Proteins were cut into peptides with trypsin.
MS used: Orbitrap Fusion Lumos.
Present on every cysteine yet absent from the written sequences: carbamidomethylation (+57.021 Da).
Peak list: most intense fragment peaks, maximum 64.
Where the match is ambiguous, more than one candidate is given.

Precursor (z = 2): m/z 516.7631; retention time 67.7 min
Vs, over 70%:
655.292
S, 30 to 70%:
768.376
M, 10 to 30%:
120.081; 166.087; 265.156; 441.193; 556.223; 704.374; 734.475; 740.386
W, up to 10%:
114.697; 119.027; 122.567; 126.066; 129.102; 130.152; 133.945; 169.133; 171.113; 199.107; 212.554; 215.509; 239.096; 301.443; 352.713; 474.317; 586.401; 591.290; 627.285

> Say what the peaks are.
| m/z | ion |
|---|---|
| 166.09 | y1 |
| 265.16 | y2 |
| 441.19 | b4 |
| 556.22 | b5 |
| 655.29 | b6 |
| 768.38 | b7 |
| 591.29 | b6-CH4SO |
| 704.37 | b7-CH4SO |
| 740.39 | a7 |
| 120.08 | Imm-F |

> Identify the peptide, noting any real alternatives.
M[Oxidation]HGVDVIVF, high, 98%

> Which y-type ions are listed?
y1 and y2.

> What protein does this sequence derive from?
Acetate kinase (ackA, Q931P6), residues 319 to 327.